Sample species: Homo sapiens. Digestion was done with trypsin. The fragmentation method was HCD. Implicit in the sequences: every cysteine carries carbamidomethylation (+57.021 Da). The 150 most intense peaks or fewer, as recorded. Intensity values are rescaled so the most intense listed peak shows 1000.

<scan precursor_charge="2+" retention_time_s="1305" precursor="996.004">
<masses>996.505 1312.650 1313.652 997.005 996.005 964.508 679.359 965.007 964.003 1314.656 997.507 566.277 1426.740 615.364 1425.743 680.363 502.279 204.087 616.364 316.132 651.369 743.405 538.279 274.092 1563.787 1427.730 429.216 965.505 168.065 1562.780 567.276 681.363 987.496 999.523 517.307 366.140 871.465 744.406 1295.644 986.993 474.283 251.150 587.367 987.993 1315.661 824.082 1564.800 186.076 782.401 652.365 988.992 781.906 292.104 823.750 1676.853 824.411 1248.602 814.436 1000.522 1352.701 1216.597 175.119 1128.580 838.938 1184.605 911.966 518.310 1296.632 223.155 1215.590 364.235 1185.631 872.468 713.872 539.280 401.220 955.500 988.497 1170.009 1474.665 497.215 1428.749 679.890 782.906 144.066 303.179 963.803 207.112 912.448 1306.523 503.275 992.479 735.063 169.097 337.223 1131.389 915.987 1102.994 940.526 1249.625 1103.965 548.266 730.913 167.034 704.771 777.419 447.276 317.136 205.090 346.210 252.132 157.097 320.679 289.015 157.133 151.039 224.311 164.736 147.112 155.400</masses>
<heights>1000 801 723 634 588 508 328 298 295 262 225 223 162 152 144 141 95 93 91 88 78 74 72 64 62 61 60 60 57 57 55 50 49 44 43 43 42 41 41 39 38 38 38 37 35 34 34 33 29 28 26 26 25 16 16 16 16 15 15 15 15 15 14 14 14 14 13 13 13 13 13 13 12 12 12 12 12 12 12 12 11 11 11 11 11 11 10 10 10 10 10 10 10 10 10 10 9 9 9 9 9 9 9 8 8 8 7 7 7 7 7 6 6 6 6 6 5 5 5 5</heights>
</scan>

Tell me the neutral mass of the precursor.
1989.993 Da, from (m/z − 1.00728) × 2.

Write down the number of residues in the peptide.
It contains 18 residues.

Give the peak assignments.
- b2, 169.097
- y1, 175.119
- int(LH-CO), 223.155
- int(LH), 251.150
- b3-CH4SO, 252.132
- y2, 303.179
- b3, 316.132
- b3+i, 317.136
- int(LHL), 364.235
- a4, 401.220
- b4, 429.216
- b5-CH4SO, 502.279
- y4, 517.307
- y4+i, 518.310
- a5, 538.279
- a5+i, 539.280
- b5-H2O, 548.266
- b5, 566.277
- b5+i, 567.276
- b6-CH4SO, 615.364
- b6-CH4SO+i, 616.364
- a6, 651.369
- b6, 679.359
- b6+i, 680.363
- b6+2i, 681.363
- y6, 743.405
- y6+i, 744.406
- y14(2+), 781.906
- y7, 814.436
- y8, 871.465
- y8+i, 872.468
- y16(2+), 911.966
- p-CH4SO(2+), 964.003
- p-CH4SO(2+)+i, 964.508
- p-CH4SO(2+)+2i, 965.007
- p-CH4SO(2+)+3i, 965.505
- p-H2O(2+), 986.993
- p-H2O(2+)+i, 987.496
- p-H2O(2+)+2i, 987.993
- p-H2O(2+)+3i, 988.497
- b9, 992.479
- p(2+), 996.005
- p(2+)+i, 996.505
- p(2+)+2i, 997.005
- p(2+)+3i, 997.507
- y9, 999.523
- y9+i, 1000.522
- y10, 1128.580
- b12-CH4SO, 1184.605
- y11, 1215.590
- y11+i, 1216.597
- b12, 1248.602
- y12-NH3, 1295.644
- y12, 1312.650
- y12+i, 1313.652
- y12+2i, 1314.656
- y12+3i, 1315.661
- y13, 1425.743
- y13+i, 1426.740
- y14, 1562.780
- y14+i, 1563.787
- y14+2i, 1564.800

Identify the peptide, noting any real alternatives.
PAM[+15.9949]LHLPSEQGAPETLQR
Assignment confidence: confident
Close rivals: -

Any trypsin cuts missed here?
It has none.

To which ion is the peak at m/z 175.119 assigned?
It is y1 at m/z 175.119: the last residue (R), charge 1+.